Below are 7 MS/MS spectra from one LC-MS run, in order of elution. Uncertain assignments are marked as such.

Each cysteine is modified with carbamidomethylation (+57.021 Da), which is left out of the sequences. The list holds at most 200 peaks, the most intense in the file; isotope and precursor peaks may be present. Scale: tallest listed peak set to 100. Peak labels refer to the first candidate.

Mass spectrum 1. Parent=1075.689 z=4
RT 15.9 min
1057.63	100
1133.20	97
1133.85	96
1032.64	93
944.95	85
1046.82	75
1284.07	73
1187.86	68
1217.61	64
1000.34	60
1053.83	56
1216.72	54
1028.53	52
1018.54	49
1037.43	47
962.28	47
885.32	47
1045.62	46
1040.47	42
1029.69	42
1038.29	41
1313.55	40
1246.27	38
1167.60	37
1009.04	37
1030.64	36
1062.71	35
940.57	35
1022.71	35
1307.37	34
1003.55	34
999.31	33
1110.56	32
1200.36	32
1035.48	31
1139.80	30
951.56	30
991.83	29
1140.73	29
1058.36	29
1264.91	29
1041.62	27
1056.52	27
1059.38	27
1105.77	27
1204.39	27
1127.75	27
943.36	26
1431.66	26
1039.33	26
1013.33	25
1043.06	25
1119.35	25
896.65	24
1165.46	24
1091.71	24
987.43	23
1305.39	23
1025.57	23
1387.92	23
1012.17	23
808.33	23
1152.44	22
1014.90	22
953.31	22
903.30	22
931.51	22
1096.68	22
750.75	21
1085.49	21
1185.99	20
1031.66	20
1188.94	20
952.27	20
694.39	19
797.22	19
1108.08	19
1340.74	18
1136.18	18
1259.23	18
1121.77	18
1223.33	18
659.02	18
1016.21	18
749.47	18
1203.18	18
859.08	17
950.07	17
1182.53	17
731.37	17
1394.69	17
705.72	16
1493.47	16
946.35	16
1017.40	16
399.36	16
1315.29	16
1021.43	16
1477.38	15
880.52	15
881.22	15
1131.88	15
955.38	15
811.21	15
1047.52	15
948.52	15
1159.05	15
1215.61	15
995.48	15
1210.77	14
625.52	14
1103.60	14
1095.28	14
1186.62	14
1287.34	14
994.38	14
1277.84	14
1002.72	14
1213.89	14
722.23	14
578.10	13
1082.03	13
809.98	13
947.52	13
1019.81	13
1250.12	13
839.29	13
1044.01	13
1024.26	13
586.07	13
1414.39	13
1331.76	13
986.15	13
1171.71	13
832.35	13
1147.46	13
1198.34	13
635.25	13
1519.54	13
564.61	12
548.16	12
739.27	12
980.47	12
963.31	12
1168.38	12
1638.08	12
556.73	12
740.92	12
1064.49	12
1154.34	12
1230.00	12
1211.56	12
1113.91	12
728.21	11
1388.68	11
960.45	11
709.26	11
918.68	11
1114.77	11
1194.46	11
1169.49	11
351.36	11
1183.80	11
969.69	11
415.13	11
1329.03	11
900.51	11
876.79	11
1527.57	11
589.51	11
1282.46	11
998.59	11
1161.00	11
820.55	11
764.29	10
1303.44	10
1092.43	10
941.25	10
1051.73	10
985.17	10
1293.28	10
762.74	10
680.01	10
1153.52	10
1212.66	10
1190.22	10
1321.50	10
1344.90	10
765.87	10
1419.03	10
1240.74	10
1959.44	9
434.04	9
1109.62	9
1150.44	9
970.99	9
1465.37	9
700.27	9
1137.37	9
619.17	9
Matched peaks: -
Assignment: unassigned

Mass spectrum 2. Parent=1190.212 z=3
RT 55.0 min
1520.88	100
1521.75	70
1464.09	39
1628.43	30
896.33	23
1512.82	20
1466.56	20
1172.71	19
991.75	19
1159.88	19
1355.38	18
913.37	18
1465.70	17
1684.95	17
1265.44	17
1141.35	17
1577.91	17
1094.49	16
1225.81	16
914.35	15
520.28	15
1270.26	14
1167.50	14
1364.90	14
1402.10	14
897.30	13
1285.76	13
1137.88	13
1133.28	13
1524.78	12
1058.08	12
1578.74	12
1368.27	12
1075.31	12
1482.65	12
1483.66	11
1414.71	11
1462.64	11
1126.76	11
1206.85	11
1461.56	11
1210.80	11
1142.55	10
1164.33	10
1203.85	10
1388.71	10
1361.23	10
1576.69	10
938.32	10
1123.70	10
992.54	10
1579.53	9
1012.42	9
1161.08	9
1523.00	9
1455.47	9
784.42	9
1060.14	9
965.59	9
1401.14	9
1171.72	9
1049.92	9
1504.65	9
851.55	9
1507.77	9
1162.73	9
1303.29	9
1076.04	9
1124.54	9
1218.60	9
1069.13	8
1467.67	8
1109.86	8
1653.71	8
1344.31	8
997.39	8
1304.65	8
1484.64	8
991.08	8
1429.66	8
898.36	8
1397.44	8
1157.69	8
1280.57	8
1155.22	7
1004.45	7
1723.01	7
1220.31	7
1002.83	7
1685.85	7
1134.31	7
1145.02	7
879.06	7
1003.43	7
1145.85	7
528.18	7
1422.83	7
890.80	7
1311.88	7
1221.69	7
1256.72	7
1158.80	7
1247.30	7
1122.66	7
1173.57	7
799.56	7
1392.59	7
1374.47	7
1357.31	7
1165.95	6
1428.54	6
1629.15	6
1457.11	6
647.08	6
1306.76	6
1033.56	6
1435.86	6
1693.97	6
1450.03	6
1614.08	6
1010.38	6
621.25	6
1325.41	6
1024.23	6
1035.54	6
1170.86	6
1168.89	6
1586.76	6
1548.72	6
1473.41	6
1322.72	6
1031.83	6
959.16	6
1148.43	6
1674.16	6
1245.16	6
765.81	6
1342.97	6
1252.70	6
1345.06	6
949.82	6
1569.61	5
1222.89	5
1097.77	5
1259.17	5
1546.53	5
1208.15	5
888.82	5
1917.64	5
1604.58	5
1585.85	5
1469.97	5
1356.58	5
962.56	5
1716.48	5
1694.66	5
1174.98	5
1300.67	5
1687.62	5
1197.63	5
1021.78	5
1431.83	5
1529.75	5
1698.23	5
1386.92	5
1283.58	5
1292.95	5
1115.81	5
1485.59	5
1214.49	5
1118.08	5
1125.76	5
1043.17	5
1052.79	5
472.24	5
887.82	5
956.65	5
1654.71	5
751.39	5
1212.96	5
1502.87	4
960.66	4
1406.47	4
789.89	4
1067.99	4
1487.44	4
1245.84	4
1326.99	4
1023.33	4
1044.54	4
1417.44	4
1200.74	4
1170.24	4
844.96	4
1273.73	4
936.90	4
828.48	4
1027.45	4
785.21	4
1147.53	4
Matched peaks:
y4: 520.28
y5: 621.25
y6: 784.42
y7: 913.37
y8: 1012.42
y12: 1461.56
y13: 1576.69
y23^2: 1364.90
y27^2: 1520.88
y28^2: 1577.91
y29^2: 1628.43
y30^2: 1684.95
b5: 528.18
b12: 1157.69
b22^2: 1133.28
b28^2: 1524.78
y7-NH3: 896.33
y7-NH3+i: 897.30
b12+i: 1158.80
y12+i: 1462.64
Assignment: AQITNPSGASTECFVKDNADGTYQVEYTPFEK picked at isotope +1
Posterior probability: 0.55
Alternative assignments: AQITNPSGASTECFVKDNADGTYQ[+0.9840]VEYTPFEK (confidence 0.25)

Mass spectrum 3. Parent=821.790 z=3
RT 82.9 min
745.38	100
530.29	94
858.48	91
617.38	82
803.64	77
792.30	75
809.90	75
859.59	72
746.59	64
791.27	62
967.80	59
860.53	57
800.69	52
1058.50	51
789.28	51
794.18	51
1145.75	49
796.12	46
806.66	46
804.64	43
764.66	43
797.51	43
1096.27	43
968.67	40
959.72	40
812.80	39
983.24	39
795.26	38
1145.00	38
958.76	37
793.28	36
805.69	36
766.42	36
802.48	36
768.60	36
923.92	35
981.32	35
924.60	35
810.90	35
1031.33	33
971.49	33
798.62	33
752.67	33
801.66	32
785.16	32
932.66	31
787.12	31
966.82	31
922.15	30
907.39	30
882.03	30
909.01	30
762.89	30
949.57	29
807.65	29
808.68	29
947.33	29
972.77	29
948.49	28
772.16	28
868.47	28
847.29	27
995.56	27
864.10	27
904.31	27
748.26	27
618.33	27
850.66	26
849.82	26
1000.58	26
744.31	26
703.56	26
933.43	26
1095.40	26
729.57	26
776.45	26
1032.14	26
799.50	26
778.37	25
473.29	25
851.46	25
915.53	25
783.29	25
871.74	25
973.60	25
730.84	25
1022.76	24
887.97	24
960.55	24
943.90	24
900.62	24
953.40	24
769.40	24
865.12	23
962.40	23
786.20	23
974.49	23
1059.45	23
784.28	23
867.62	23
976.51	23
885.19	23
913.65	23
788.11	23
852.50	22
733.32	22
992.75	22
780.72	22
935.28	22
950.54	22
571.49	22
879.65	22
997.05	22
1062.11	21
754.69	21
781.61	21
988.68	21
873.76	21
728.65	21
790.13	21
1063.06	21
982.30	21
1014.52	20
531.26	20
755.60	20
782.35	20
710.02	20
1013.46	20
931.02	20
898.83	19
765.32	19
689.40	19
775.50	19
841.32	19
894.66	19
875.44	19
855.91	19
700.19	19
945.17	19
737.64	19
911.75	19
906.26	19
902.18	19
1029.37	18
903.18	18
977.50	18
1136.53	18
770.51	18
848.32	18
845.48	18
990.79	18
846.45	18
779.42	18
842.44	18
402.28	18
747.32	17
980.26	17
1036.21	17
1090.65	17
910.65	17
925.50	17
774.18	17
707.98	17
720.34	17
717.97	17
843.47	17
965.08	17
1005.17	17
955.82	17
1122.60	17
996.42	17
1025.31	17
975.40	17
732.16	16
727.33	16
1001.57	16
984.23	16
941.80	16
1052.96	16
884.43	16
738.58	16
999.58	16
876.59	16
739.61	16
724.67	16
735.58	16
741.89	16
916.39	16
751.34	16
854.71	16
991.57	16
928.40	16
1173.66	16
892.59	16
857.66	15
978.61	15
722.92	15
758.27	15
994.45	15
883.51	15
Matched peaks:
y3: 402.28
y4: 473.29
y5: 530.29
y6: 617.38
y7: 745.38
y8: 858.48
y9: 971.49
y10: 1058.50
y13^2: 707.98
y19^2: 983.24
b14^2: 703.56
b16^2: 803.64
b18^2: 923.92
b19^2: 967.80
y5+i: 531.26
y6+i: 618.33
y10+i: 1059.45
Assignment: IAVSKPN[+0.9840]GPLADLQSLLQSGAQVR
Posterior probability: 0.90
Alternative assignments: none

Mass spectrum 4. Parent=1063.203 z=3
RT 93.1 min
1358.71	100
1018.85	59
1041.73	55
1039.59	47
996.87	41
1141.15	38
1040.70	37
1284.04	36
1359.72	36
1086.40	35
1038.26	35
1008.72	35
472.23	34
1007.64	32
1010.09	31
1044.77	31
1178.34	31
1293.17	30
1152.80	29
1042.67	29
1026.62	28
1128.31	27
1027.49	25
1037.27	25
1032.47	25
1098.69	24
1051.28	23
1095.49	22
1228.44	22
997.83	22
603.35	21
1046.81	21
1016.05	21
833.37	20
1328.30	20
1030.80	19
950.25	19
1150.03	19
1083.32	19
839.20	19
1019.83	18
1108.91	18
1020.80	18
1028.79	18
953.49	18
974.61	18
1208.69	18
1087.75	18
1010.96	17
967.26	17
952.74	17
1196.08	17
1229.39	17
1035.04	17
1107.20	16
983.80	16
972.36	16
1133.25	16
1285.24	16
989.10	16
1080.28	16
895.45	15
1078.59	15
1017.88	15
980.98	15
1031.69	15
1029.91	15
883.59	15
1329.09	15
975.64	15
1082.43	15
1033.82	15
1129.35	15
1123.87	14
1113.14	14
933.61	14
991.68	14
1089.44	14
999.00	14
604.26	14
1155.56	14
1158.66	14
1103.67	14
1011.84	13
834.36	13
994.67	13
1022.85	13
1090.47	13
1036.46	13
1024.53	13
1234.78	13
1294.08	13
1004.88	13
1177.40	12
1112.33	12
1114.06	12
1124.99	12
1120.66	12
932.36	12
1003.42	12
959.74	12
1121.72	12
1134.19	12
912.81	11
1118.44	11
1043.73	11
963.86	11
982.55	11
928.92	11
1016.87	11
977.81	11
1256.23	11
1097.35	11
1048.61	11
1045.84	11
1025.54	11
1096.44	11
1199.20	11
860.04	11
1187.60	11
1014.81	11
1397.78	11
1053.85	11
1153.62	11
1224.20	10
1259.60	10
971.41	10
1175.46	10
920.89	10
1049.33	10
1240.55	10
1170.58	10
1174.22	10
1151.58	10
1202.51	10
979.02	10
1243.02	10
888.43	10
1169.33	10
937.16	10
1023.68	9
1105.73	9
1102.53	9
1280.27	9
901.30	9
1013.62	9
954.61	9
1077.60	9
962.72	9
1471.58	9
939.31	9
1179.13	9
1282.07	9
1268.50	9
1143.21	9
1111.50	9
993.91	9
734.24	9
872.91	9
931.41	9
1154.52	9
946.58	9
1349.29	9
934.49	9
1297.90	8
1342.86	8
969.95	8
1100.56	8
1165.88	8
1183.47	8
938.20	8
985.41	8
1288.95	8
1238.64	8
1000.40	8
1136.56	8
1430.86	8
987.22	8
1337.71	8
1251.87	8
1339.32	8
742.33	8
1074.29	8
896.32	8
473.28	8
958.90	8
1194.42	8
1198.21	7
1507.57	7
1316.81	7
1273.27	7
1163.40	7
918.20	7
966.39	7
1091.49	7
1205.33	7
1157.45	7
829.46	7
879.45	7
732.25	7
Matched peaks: -
Assignment: no peptide assigned

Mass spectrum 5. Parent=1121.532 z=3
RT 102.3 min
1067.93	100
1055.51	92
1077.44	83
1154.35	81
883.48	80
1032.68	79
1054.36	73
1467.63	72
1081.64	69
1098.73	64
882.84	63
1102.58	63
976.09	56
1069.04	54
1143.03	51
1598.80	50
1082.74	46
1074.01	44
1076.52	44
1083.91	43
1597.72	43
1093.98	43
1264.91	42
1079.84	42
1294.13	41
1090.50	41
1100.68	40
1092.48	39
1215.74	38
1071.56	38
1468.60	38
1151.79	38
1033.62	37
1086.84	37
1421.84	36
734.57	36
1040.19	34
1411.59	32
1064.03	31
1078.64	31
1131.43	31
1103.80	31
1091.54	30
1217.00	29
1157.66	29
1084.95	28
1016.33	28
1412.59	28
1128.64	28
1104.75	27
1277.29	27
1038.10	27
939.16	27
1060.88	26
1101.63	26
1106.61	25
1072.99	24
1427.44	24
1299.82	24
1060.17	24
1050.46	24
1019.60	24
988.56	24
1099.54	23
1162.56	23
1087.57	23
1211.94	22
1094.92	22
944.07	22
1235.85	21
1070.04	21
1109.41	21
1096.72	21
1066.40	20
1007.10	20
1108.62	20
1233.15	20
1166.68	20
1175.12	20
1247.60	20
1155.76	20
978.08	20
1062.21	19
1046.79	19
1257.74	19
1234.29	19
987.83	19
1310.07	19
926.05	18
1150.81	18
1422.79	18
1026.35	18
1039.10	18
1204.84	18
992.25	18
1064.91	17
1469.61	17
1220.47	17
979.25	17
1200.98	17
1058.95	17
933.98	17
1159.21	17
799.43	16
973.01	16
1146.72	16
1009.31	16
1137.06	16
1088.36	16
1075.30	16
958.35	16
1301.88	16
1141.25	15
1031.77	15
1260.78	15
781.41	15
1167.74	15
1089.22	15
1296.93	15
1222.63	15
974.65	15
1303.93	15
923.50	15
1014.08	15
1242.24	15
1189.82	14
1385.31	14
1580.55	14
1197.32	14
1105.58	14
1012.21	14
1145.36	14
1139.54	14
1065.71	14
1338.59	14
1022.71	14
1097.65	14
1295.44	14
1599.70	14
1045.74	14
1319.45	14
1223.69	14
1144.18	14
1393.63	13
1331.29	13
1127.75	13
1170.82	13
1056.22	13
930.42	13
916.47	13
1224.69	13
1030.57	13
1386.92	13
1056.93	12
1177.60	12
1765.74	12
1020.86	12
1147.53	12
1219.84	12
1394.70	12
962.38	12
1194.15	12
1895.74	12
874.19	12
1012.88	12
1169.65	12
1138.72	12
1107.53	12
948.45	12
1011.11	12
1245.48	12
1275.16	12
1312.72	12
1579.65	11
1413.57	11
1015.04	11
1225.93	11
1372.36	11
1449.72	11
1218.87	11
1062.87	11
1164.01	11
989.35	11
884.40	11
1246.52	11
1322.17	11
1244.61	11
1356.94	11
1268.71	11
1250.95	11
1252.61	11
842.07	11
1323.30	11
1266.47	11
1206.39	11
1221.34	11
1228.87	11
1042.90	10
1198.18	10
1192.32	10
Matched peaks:
y6: 781.41
y8: 923.50
y10: 1169.65
y13: 1467.63
y16^2: 882.84
y17^2: 976.09
y23^2: 1331.29
b9: 1090.50
b10: 1177.60
b12: 1411.59
b13: 1597.72
b18^2: 1040.19
b20^2: 1162.56
b9+i: 1091.54
b12+i: 1412.59
y13+i: 1468.60
b13+i: 1598.80
Assignment: TPEPEFYLISSFWPSLPSNMDAAYEVTNR picked at isotope +1
Posterior probability: 0.45
Alternative assignments: none

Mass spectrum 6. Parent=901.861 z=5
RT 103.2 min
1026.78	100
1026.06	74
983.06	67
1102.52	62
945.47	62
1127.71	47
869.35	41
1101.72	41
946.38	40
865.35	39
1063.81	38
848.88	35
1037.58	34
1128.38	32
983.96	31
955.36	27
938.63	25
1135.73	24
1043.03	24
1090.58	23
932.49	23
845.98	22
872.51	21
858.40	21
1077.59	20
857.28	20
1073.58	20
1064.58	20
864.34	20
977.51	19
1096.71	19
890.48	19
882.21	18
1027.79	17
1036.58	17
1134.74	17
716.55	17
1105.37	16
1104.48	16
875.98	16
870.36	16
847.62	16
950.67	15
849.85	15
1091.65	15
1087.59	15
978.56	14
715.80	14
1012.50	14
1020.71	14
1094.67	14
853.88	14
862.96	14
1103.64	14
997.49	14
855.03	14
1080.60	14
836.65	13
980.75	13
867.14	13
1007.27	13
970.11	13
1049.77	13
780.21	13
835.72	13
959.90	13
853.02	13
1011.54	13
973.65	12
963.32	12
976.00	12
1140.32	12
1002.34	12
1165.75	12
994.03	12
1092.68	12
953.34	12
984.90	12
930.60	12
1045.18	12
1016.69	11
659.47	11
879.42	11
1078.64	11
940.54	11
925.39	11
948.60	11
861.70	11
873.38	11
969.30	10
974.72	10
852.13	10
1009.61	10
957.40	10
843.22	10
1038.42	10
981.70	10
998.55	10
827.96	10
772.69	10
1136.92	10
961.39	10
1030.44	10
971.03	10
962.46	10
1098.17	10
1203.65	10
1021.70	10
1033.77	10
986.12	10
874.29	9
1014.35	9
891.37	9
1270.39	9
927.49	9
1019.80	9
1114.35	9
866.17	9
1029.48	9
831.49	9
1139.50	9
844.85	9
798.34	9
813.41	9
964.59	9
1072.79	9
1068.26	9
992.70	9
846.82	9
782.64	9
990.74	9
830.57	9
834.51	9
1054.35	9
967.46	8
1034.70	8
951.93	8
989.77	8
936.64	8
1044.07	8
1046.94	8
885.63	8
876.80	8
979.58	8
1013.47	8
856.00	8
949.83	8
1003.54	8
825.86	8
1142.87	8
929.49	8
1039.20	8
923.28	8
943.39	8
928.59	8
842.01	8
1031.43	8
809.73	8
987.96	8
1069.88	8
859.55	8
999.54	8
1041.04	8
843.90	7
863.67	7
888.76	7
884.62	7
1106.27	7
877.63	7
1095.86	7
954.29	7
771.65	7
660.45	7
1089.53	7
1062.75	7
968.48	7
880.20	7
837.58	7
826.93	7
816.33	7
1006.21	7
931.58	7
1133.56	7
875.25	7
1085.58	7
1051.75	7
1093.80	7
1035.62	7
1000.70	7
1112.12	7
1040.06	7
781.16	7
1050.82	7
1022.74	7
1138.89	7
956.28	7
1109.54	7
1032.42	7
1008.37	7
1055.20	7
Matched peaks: -
Assignment: unidentified

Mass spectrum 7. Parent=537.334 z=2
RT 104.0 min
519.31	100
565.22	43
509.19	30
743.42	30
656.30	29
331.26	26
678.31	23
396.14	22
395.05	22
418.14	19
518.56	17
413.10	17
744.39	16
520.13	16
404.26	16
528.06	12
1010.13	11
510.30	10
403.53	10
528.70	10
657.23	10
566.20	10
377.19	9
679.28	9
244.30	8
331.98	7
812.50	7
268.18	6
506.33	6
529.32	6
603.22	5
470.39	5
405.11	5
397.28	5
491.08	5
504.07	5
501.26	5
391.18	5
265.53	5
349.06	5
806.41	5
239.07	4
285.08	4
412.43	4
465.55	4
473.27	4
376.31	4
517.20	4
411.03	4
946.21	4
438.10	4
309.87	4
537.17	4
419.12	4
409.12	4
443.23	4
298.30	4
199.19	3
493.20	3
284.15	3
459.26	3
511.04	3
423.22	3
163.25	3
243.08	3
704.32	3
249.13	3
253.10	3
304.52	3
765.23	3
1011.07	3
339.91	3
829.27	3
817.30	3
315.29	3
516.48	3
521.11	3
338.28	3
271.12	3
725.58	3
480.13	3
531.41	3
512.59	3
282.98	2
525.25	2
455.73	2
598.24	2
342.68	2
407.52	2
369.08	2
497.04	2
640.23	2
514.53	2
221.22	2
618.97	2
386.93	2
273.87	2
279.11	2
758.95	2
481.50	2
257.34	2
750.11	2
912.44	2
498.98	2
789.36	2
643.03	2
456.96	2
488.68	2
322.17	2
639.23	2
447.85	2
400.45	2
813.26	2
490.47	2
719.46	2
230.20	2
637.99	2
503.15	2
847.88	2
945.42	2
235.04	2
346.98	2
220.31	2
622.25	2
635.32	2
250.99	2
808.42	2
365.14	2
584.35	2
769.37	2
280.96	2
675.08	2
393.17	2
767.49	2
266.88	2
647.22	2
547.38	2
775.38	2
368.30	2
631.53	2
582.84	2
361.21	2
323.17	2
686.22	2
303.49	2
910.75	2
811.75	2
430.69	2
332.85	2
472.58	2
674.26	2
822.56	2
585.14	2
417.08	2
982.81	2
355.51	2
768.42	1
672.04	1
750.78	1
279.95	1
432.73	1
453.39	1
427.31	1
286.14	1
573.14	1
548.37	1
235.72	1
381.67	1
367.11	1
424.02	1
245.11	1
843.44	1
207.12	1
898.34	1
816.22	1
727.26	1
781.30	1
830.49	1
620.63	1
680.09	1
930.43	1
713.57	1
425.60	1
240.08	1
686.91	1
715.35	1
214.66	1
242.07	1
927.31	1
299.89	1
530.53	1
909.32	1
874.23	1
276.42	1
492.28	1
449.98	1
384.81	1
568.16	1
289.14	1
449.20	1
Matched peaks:
y3: 331.26
y4: 418.14
y5: 565.22
y6: 678.31
y7: 806.41
y7^2: 403.53
b1: 268.18
b2: 396.14
b3: 509.19
b4: 656.30
b5: 743.42
b6-H2O: 812.50
p-H2O^2: 528.06
b2+i: 397.28
y4+i: 419.12
b3+i: 510.30
y5+i: 566.20
b4+i: 657.23
y6+i: 679.28
b5+i: 744.39
Assignment: [+210.1984]-GQLFSSPK
Posterior probability: 0.90
Alternative assignments: none

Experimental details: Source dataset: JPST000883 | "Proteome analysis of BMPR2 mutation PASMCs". The specimen is from Mus musculus. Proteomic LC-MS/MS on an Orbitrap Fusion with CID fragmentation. Conditions of this sample: material: pulmonary artery smooth muscle cells; genotype: BMPR2 mutant, PERK conditional knockout; treatment: hypoxia. Digest: trypsin. Instrument used: Orbitrap Fusion ETD. Expect fragment mass errors of up to 0.5 m/z.